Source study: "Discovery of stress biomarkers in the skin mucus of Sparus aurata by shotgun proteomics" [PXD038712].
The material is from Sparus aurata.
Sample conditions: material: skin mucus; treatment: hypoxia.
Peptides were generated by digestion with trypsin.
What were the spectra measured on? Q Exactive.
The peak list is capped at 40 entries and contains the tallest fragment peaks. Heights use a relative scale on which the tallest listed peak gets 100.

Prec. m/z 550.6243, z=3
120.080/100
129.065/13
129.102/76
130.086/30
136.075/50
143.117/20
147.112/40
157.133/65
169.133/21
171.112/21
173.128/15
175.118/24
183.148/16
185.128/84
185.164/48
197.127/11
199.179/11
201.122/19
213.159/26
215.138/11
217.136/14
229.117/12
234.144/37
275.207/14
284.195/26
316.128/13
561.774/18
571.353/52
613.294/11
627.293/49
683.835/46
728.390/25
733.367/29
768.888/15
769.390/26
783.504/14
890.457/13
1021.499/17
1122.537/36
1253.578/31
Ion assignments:
| m/z | ion |
|---|---|
| 147.112 | y_1 |
| 234.144 | y_2 |
| 890.457 | y_7 |
| 1021.499 | y_8 |
| 1122.537 | y_9 |
| 561.774 | y_9^2 |
| 1253.578 | y_10 |
| 627.293 | y_10^2 |
| 683.835 | y_11^2 |
| 733.367 | y_12^2 |
| 768.888 | y_13^2 |
| 185.128 | b_2 |
| 284.195 | b_3 |
| 129.102 | y_1-H2O |
| 130.086 | y_1-NH3 |
| 157.133 | a_2 |
| 143.117 | int(AV-CO) |
| 171.112 | int(AV) |
| 185.164 | int(VL-CO) |
| 213.159 | int(VL) |
| 769.390 | y_13^2 13C |
Match: IAVLMTMIREEESK 0.99
PTMs: none
Mass error: -1.1 ppm
Intensity explained: 63%
Bonds covered: 9 of 13
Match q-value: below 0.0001
Source protein: EH-domain containing 4 (ehd4, A0A671V8X3)
Protein positions: 391-404
Species: Sparus aurata
Measured neutral mass: 1648.851 Da
Order not fixed by the main ion series: I8-E12